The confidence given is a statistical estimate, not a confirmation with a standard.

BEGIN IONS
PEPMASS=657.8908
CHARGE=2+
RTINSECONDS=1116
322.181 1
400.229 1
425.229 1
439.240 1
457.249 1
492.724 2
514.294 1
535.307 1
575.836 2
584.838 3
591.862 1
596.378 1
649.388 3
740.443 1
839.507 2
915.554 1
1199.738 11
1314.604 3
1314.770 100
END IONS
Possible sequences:
  DRKTPVAVSTIK (high, 90%)
Formula: C57H103N17O18; Calculated monoisotopic mass: 1313.7667 Da; Error: +0.3 ppm; Backbone bonds with an ion: 3 of 11; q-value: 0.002; Measured neutral mass: 1313.767 Da; Residues whose order the peaks leave open: R2-K3, T4-I11
Explained peaks:
1314.770 → p
1199.738 → y11
584.838 → b11++
649.388 → p-NH3++
575.836 → b11-H2O++
400.229 → b3
591.862 → y11-NH3++
915.554 → y9

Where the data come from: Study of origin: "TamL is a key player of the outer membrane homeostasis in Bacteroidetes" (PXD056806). Organism(s): Flavobacterium johnsoniae. Conditions of this sample: medium: CYE medium. Protease used: trypsin. What were the spectra measured on? timsTOF Pro.